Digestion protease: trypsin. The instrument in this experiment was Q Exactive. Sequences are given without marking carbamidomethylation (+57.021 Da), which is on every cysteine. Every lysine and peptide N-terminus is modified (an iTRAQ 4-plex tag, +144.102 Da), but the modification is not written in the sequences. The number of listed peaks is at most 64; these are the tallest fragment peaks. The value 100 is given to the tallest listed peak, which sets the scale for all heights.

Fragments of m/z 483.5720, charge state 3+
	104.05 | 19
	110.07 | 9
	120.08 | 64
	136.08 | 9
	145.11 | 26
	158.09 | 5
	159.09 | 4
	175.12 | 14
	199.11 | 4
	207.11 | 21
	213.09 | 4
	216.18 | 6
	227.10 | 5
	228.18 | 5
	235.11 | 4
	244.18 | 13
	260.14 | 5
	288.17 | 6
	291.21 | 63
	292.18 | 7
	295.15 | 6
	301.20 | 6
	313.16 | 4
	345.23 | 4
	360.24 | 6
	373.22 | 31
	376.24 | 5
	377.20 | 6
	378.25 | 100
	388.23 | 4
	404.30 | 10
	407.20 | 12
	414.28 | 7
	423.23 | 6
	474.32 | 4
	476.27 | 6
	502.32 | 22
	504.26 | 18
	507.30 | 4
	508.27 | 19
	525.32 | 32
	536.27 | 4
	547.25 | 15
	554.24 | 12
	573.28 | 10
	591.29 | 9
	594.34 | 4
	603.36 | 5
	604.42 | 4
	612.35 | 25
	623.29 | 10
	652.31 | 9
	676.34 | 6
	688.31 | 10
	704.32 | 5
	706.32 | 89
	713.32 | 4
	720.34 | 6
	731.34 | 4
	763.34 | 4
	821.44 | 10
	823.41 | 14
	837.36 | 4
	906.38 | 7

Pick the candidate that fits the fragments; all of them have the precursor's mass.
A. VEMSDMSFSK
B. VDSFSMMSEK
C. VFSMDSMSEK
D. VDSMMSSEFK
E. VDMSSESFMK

A = VEMSDMSFSK.

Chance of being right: 99%
Peak identities:
mz,ion
104.05,immonium M
120.08,immonium F
145.11,whole tag
207.11,SF-CO internal
216.18,a1
235.11,SF internal
244.18,b1
291.21,y1
345.23,a2
360.24,y2-H2O
373.22,b2
378.25,y2
476.27,a3
504.26,b3
507.30,y3-H2O
525.32,y3
573.28,b4-H2O
591.29,b4
594.34,y4-H2O
612.35,y4
688.31,b5-H2O
706.32,b5
837.36,b6
906.38,b7-H2O